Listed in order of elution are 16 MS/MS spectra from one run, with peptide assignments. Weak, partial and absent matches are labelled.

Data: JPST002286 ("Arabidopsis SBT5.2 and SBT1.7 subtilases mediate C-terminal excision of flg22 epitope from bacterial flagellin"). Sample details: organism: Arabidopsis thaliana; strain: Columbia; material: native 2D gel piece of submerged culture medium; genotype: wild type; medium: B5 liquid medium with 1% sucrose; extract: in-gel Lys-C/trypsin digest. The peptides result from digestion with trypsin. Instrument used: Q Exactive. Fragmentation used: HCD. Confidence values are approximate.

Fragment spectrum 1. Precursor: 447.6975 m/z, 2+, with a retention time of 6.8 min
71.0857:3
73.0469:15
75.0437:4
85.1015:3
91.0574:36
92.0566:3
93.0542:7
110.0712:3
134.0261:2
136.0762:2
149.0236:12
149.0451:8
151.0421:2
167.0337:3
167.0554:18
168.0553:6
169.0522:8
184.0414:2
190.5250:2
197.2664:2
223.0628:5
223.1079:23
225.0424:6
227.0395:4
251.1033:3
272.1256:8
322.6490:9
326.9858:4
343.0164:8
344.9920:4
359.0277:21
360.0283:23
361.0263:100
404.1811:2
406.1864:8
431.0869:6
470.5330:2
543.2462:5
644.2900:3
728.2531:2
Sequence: SYTHC(+57.02)AR, probability 98%
Chemical formula: C36H55N13O12S
Mass error: -1.0 ppm
Precursor neutral mass: 893.380 Da
Residues the ladder does not order: C5-R7
Ions assigned:
- imm H, 110.0712
- imm Y, 136.0762
- a2, 223.1079
- b2, 251.1033
- y4 2+, 272.1256
- y5 2+, 322.6490
- y6 2+, 404.1811
- y3, 406.1864
- y4, 543.2462
- y5, 644.2900

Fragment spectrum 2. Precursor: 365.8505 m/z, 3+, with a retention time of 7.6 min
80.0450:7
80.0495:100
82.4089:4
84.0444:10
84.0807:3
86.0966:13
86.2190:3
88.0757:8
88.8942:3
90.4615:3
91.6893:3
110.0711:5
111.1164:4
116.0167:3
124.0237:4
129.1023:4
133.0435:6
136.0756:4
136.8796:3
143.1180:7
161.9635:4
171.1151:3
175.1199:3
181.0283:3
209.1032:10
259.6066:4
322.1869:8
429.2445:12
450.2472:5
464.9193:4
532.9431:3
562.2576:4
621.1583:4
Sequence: AHLQC(+57.02)GPGQK, probability 90%
Chemical formula: C45H74N16O14S
Mass error: +0.5 ppm
Precursor neutral mass: 1094.530 Da
Residues the ladder does not order: A1-H2, C5-G6, P7-K10
Ions assigned:
- imm Q-NH3, 84.0444
- imm K-NH3, 84.0807
- imm L/I, 86.0966
- imm H, 110.0711
- y1-H2O, 129.1023
- imm C(cam), 133.0435
- b2, 209.1032
- b3, 322.1869
- y4, 429.2445
- b4, 450.2472

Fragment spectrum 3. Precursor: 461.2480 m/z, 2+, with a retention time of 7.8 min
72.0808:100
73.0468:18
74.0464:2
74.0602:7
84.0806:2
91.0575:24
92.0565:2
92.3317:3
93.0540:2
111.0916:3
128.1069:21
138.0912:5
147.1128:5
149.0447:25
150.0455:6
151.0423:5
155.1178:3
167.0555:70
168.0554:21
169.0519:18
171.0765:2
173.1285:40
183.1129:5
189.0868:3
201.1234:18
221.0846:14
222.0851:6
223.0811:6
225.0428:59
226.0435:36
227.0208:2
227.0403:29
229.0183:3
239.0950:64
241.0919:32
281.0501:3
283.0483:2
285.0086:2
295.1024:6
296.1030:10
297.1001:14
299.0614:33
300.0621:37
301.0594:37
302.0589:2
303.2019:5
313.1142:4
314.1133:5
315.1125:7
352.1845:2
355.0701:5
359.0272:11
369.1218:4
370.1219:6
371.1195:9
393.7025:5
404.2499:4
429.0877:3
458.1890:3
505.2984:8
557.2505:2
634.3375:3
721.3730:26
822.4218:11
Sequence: VTSETTGVK, probability 99%
Chemical formula: C38H68N10O16
Mass error: -0.0 ppm
Precursor neutral mass: 920.481 Da
Residues the ladder does not order: G7-V8
Ions assigned:
- imm V, 72.0808
- imm T, 74.0602
- imm K-NH3, 84.0806
- y1, 147.1128
- a2, 173.1285
- b2-H2O, 183.1129
- b2, 201.1234
- y3, 303.2019
- y7-H2O 2+, 352.1845
- y4, 404.2499
- y5, 505.2984
- y6, 634.3375
- y7, 721.3730
- y8, 822.4218

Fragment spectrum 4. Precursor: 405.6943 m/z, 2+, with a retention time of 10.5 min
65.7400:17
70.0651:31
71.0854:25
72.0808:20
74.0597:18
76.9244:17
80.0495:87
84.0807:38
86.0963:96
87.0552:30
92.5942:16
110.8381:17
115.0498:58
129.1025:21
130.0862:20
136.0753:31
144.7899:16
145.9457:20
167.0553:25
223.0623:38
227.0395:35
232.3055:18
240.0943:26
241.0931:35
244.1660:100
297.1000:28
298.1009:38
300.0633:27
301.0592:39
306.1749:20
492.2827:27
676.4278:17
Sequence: GGGM(+15.99)TFPK, probability 90%
Chemical formula: C35H55N9O11S
Mass error: -0.2 ppm
Precursor neutral mass: 809.374 Da
Residues the ladder does not order: G3-M4, T5-F6, P7-K8
Ions assigned:
- imm P, 70.0651
- imm T, 74.0597
- imm K-NH3, 84.0807
- a2, 87.0552
- b2, 115.0498
- y1-H2O, 129.1025
- y1-NH3, 130.0862
- y2, 244.1660
- y4, 492.2827

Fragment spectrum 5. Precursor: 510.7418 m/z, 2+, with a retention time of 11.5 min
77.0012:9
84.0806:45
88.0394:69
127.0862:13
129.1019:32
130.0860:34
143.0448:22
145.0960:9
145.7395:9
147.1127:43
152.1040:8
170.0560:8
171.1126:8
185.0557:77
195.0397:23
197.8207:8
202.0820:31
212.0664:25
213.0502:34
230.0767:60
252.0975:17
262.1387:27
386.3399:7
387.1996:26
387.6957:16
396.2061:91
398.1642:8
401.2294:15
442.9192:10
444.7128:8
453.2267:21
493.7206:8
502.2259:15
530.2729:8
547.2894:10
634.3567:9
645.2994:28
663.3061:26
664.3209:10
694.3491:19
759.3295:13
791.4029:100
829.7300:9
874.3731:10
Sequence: DNPFREDK, probability 99%
Chemical formula: C43H65N13O16
Mass error: +1.8 ppm
Precursor neutral mass: 1019.469 Da
Residues the ladder does not order: R5-E6
Ions assigned:
- imm K-NH3, 84.0806
- a1, 88.0394
- y1-H2O, 129.1019
- y1-NH3, 130.0860
- y1, 147.1127
- a2, 202.0820
- b2-H2O, 212.0664
- b2-NH3, 213.0502
- b2, 230.0767
- y2, 262.1387
- y6-H2O 2+, 387.1996
- y6-NH3 2+, 387.6957
- y6 2+, 396.2061
- int PFR, 401.2294
- y7-NH3 2+, 444.7128
- y7 2+, 453.2267
- parent-NH3 2+, 502.2259
- int PFRE, 530.2729
- y4, 547.2894
- int PFRED, 645.2994
- y5, 694.3491
- b6, 759.3295
- y6, 791.4029
- b7, 874.3731

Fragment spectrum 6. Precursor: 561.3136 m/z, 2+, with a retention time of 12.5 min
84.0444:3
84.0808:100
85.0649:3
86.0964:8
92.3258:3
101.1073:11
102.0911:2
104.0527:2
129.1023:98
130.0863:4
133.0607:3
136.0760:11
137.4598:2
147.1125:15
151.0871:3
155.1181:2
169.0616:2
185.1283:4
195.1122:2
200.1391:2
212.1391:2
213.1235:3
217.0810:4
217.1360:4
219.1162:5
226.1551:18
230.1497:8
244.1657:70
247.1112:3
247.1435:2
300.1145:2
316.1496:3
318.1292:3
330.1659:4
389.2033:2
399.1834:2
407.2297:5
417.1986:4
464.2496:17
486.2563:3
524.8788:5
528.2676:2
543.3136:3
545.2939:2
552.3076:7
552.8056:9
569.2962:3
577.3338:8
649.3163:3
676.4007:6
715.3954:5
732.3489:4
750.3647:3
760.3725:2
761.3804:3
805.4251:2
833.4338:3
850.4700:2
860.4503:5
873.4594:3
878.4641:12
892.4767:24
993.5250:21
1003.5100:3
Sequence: KTSEVIGYPK, probability 99%
Chemical formula: C51H84N12O16
Mass error: -0.2 ppm
Precursor neutral mass: 1120.613 Da
Residues the ladder does not order: S3-E4
Ions assigned:
- imm E-H2O, 84.0444
- imm K-NH3, 84.0808
- imm L/I, 86.0964
- a1, 101.1073
- y1-H2O, 129.1023
- y1-NH3, 130.0863
- imm Y, 136.0760
- y1, 147.1125
- b2-H2O, 212.1391
- b2-NH3, 213.1235
- int SE, 217.0810
- y2-H2O, 226.1551
- b2, 230.1497
- y2, 244.1657
- int SEV, 316.1496
- int TSE, 318.1292
- y3, 407.2297
- int TSEV, 417.1986
- y4, 464.2496
- b5-NH3, 528.2676
- b5, 545.2939
- parent-H2O 2+, 552.3076
- parent-NH3 2+, 552.8056
- y5, 577.3338
- y6, 676.4007
- b7, 715.3954
- a8, 850.4700
- b8-H2O, 860.4503
- b8, 878.4641
- y8, 892.4767
- y9, 993.5250

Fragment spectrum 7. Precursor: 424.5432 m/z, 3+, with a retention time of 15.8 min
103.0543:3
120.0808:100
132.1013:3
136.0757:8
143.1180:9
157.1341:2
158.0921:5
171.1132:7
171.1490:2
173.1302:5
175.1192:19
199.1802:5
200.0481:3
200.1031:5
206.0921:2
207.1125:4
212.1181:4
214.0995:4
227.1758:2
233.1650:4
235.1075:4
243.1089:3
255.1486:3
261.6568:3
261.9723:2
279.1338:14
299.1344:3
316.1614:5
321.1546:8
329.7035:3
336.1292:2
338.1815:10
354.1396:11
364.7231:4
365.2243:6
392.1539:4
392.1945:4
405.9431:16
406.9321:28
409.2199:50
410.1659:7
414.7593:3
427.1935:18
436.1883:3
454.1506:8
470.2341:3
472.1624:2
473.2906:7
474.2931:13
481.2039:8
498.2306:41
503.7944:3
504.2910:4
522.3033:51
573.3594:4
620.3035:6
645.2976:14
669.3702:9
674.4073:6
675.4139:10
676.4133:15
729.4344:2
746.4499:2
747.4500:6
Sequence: VM(+15.99)M(+15.99)IDQVTFR, probability 35%
Precursor neutral mass: 1270.608 Da
Ions assigned:
- imm F, 120.0808
- y1-NH3, 158.0921
- y1, 175.1192
- y3 2+, 212.1181
- y4 2+, 261.6568
- y4-H2O, 504.2910
- y4, 522.3033

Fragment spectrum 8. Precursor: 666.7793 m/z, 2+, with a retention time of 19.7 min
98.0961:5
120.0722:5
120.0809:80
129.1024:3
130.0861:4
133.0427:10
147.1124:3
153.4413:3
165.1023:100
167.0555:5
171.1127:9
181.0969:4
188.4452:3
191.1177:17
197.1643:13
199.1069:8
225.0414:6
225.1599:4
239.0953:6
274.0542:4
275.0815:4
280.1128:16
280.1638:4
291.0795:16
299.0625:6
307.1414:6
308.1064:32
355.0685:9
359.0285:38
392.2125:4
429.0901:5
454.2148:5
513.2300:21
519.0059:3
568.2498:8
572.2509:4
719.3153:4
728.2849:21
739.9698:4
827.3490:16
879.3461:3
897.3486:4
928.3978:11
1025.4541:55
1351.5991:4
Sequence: FC(+57.02)PTVC(+57.02)NFC(+57.02)K, probability 99%
Chemical formula: C57H85N15O16S3
Mass error: -1.5 ppm
Precursor neutral mass: 1331.544 Da
Residues the ladder does not order: F1-C2
Ions assigned:
- imm F, 120.0809
- y1-H2O, 129.1024
- y1-NH3, 130.0861
- imm C(cam), 133.0427
- y1, 147.1124
- int PT-CO, 171.1127
- int PT-H2O, 181.0969
- int PT, 199.1069
- int C(+57.02)N, 275.0815
- a2, 280.1128
- y2, 307.1414
- b2, 308.1064
- y3, 454.2148
- y8 2+, 513.2300
- y4, 568.2498
- int PTVC(+57.02)N, 572.2509
- int PTVC(+57.02)NF, 719.3153
- y5, 728.2849
- y6, 827.3490
- b7, 879.3461
- y7, 928.3978
- y8, 1025.4541

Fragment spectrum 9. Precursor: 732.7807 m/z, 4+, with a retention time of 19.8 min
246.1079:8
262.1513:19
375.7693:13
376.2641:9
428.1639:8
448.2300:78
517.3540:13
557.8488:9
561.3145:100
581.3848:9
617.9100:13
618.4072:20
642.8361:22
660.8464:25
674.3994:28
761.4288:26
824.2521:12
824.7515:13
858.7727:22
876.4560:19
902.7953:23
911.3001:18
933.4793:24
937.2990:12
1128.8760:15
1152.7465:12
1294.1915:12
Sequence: M(+15.99)NRDDDDDDDHDGDSSSSGDSLLWSR, probability 90%
Chemical formula: C112H166N36O55S
Mass error: -2.8 ppm
Precursor neutral mass: 2927.094 Da
Residues the ladder does not order: M1-D14, S25-R26
Ions assigned:
- y2, 262.1513
- y3, 448.2300
- y4, 561.3145
- y5, 674.3994
- y6, 761.4288
- b14 2+, 824.2521
- b14 2+ isotope, 824.7515
- b15-H2O 2+, 858.7727
- y7, 876.4560
- y8, 933.4793

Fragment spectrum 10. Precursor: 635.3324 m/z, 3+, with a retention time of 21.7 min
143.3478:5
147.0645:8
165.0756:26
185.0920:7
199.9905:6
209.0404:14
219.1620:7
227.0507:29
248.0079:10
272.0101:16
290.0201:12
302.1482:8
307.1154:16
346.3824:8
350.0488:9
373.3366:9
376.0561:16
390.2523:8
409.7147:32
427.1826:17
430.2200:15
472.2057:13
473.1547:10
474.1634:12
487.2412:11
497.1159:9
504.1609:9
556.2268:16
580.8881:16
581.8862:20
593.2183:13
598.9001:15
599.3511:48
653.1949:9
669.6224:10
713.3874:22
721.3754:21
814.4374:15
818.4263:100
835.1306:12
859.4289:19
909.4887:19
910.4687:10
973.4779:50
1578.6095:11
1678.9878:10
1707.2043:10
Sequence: IM(+15.99)RLDVDNIPSASEISK, probability 90%
Chemical formula: C80H138N22O29S
Mass error: +1.7 ppm
Precursor neutral mass: 1902.975 Da
Residues the ladder does not order: I1-D7, S11-K17
Ions assigned:
- y8 2+, 409.7147
- b7 2+, 430.2200
- int PSASE, 472.2057
- b8 2+, 487.2412
- y7, 721.3754
- y8, 818.4263
- b7, 859.4289
- b8, 973.4779

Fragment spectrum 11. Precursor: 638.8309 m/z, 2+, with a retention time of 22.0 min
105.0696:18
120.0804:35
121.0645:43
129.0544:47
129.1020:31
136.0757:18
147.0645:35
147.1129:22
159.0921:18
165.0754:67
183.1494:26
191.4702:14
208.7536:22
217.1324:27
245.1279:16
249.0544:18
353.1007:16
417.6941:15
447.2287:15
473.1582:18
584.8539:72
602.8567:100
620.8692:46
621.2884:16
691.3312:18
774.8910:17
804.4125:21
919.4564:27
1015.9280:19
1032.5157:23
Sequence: FPIDLSGQGQSK, probability 90%
Chemical formula: C56H89N15O19
Mass error: +1.0 ppm
Precursor neutral mass: 1275.647 Da
Residues the ladder does not order: F1-P2, S6-S11
Ions assigned:
- imm F, 120.0804
- y1-H2O, 129.1020
- y1, 147.1129
- a2, 217.1324
- b2, 245.1279
- y7, 691.3312
- y8, 804.4125
- y9, 919.4564
- y10, 1032.5157

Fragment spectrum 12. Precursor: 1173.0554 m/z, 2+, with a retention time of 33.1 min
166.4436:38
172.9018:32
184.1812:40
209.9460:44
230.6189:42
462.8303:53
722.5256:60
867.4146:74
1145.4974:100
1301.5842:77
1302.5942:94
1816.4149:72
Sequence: QSSLGTNDIKEEMSYVSQNSK, probability 60%
Precursor neutral mass: 2344.096 Da
Ions assigned:
- y11, 1301.5842
- b12, 1302.5942

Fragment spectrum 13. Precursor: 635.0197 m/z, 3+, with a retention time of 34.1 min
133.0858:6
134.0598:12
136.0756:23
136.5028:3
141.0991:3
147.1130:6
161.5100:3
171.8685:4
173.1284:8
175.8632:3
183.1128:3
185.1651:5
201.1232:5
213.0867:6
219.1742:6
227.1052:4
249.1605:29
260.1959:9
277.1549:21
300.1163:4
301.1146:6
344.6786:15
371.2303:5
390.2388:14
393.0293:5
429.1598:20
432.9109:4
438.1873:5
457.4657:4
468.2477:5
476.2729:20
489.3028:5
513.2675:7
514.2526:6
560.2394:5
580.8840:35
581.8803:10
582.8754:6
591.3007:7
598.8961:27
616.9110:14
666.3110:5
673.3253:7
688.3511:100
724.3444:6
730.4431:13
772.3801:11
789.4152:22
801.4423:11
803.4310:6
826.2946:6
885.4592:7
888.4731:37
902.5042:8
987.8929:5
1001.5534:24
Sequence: YLLVGNEILSLPDSELK, probability 99%
Chemical formula: C87H143N19O28
Mass error: +1.2 ppm
Precursor neutral mass: 1902.037 Da
Residues the ladder does not order: Y1-L2, G5-E7, S14-E15
Ions assigned:
- imm Y, 136.0756
- y1, 147.1130
- int LS-CO, 173.1284
- int LS-H2O, 183.1128
- int LS, 201.1232
- int PD, 213.0867
- a2, 249.1605
- y2, 260.1959
- b2, 277.1549
- int GNE, 301.1146
- y6 2+, 344.6786
- y3-H2O, 371.2303
- b3, 390.2388
- int PDSE, 429.1598
- y4, 476.2729
- b4, 489.3028
- y5, 591.3007
- y6, 688.3511
- b7-NH3, 772.3801
- b7, 789.4152
- y7, 801.4423
- y8, 888.4731
- b8, 902.5042
- y9, 1001.5534

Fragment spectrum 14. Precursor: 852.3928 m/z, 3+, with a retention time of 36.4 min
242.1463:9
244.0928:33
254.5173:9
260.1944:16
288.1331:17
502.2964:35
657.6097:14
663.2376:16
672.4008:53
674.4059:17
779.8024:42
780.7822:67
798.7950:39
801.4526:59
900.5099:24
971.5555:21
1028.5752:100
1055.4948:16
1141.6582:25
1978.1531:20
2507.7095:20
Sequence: DQGSC(+57.02)GSC(+57.02)WAFSAIGAVEGINQIK, probability 90%
Chemical formula: C108H167N31O37S2
Mass error: -0.6 ppm
Precursor neutral mass: 2554.157 Da
Residues the ladder does not order: D1-Q2, G3-A13, G19-I20, N21-Q22, I23-K24
Ions assigned:
- b2, 244.0928
- y2, 260.1944
- y4, 502.2964
- y6, 672.4008
- y7, 801.4526
- y8, 900.5099
- y9, 971.5555
- y10, 1028.5752
- y11, 1141.6582

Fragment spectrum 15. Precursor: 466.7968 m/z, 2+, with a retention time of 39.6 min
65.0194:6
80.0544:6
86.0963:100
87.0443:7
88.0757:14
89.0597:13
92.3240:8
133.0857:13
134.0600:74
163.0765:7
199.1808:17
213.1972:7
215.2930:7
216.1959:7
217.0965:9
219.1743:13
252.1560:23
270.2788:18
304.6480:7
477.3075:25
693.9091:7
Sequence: LQLTTTKK, probability 60%
Precursor neutral mass: 931.579 Da
Ions assigned:
- imm L/I, 86.0963
- y4, 477.3075

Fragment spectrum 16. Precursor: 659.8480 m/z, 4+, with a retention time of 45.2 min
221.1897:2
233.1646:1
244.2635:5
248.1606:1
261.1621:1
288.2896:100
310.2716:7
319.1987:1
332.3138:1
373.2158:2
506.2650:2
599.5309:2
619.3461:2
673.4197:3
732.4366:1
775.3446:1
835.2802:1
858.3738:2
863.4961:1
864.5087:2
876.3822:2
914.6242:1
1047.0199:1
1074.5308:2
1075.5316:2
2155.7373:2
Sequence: FFHDDITVVVIFIDNELLMVEK, probability 90%
Chemical formula: C124H190N26O35S
Mass error: +0.8 ppm
Precursor neutral mass: 2635.363 Da
Residues the ladder does not order: F1-I6, V10-E16, M19-K22
Ions assigned:
- y4, 506.2650
- y5, 619.3461
- y6, 732.4366
- b6, 775.3446
- b7-H2O, 858.3738
- b7, 876.3822
- b9, 1074.5308
- b9 isotope, 1075.5316